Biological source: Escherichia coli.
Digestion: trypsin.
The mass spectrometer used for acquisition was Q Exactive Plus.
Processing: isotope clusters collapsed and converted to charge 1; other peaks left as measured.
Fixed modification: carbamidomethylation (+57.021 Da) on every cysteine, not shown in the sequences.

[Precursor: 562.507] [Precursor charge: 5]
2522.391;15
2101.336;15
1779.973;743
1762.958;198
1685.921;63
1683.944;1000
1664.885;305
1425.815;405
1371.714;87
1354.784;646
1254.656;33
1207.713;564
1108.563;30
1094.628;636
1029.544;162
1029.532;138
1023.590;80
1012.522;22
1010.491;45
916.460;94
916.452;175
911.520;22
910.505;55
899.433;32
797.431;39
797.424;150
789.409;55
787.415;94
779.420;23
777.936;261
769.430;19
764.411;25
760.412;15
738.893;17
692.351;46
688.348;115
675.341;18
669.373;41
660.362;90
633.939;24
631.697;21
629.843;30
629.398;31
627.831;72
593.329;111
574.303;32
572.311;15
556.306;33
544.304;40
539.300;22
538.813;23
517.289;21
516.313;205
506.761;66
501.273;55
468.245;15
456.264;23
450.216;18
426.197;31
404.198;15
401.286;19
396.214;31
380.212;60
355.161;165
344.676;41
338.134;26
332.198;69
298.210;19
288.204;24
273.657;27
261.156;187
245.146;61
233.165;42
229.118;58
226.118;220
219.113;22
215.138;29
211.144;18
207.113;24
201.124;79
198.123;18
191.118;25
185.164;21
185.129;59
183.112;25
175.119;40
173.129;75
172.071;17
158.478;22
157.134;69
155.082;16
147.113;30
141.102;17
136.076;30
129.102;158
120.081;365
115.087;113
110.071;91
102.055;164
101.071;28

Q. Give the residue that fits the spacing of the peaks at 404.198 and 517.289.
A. Difference 113.091, in line with leucine or isoleucine (L/I) (residue mass 113.084).

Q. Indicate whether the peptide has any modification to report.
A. Yes. What should be reported: oxidation on M1.

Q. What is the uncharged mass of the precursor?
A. The neutral mass is 2807.499 Da, from (m/z − 1.00728) × 5.

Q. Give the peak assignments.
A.
y1+ +K: 147.113
y2+ +N: 261.156
y6+: 660.362
y7+ +H: 797.424
y8+ +L: 910.505
y9+ +I: 1023.590
y10+ +A: 1094.628
y11+ +L: 1207.713
y12+ +F: 1354.784
y13+ +A: 1425.815
y14++ +E: 777.936
y16+ +PQ: 1779.973
y17+++ +L: 631.697
b3+ +M[Oxidation]KQ: 404.198
b4+ +I: 517.289
b5+ +G: 574.303
b6+ +N: 688.348
b6++: 344.676
b7+ +V: 787.415
b8+ +E: 916.452
b9+ +L: 1029.544
b11+ +PQ: 1254.656
b11++: 627.831
b12++ +E: 692.351
y1-H2O+: 129.102
y7-H2O+: 779.420
y10-H2O++: 538.813
y10-NH3++: 539.300
y12-NH3++: 669.373
y14-NH3++: 769.430
y15-H2O+: 1664.885
y16-NH3+: 1762.958
b8-NH3+: 899.433
b8-NH3++: 450.216
b9-NH3+: 1012.522
b9-NH3++: 506.761
b10-H2O+: 1108.563
internal LA-CO: 157.134
internal GN: 172.071
internal LA: 185.129
internal AF-CO: 191.118
internal PQ-CO: 198.123
internal VE-CO: 201.124
internal LP: 211.144
internal AF: 219.113
internal PQ: 226.118
internal VE: 229.118
internal LAI: 298.210
internal AFL: 332.198
internal PQE: 355.161
internal PQEA: 426.197
internal ELPQ: 468.245
Q immonium: 101.071
E immonium: 102.055
H immonium: 110.071
F immonium: 120.081

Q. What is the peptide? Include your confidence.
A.
#1 M[Oxidation]KQIGNVELPQEAFLAILHVGKDNK: firm, 99%

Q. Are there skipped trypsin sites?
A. 2 missed, following K2 and K22.

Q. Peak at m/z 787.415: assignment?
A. The m/z 787.415 peak is b7+, meaning the first 7 residues (MKQIGNV), charge 1+.

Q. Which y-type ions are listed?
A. y1, y2, y6, y7, y8, y9, y10, y11, y12, y13, y14, y16 and y17.

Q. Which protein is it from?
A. Elongation factor 4 (lepA, P60787), residues 575 to 599.